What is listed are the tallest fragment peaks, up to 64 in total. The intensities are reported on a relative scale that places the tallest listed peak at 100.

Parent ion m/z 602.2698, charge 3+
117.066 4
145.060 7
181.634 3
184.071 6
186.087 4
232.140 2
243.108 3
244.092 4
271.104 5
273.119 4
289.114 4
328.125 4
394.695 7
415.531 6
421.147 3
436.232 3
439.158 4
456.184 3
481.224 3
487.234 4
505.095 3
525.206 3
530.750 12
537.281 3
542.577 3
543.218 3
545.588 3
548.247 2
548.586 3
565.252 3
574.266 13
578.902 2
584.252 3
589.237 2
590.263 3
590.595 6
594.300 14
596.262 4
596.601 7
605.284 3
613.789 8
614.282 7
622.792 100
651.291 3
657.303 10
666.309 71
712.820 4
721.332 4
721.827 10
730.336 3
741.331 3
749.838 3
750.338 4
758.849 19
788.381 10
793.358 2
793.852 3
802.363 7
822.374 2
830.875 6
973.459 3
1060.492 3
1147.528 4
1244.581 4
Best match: GSGSGQSPSSGQH[+57.0215]GTGFGR, probability 90%
Modifications: carbamidomethylation on H13
Formula: C71H109N27O29
Monoisotopic mass: 1803.7885 Da
Precursor mass error: -0.5 ppm
Bonds covered: 14 of 18
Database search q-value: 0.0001
From protein: Hornerin (HRNR, Q86YZ3)
Protein positions: 430-448
Order not shown by the fragments: G1-S2, G11-Q12, G16-F17, G18-R19
Fragment matches:
117.066 4 a2
145.060 7 b2
181.634 3 ?
184.071 6 b3-H2O
186.087 4 internal GQ
232.140 2 y2
243.108 3 ?
244.092 4 ?
271.104 5 b4-H2O
273.119 4 internal SGQ
289.114 4 b4
328.125 4 b5-H2O
394.695 7 y7++
415.531 6 ?
421.147 3 ?
436.232 3 y4
439.158 4 ?
456.184 3 b6-H2O
481.224 3 ?
487.234 4 y9++
505.095 3 ?
525.206 3 ?
530.750 12 y10++
537.281 3 y5
542.577 3 ?
543.218 3 b7-H2O
545.588 3 ?
548.247 2 ?
548.586 3 ?
565.252 3 ?
574.266 13 y11++
578.902 2 ?
584.252 3 ?
589.237 2 ?
590.263 3 ?
590.595 6 ?
594.300 14 y6
596.262 4 precursor-H2O+++
596.601 7 precursor-NH3+++
605.284 3 ?
613.789 8 y12-H2O++
614.282 7 y12-NH3++
622.792 100 y12++
651.291 3 ?
657.303 10 y13-H2O++
666.309 71 y13++
712.820 4 ?
721.332 4 y14-H2O++
721.827 10 y14-NH3++
730.336 3 y14++
741.331 3 ?
749.838 3 y15-H2O++
750.338 4 y15-NH3++
758.849 19 y15++
788.381 10 y7
793.358 2 y16-H2O++
793.852 3 y16-NH3++
802.363 7 y16++
822.374 2 ?
830.875 6 y17++
973.459 3 y9
1060.492 3 y10
1147.528 4 y11
1244.581 4 y12

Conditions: The biological material was derived from Mus musculus. Experimental condition: material: keratinocytes; genotype: Cre-inducible TurboID-MAP3K1 transgenic. Proteins were subjected to digestion with trypsin. Fragmentation: HCD; instrument: Orbitrap Eclipse.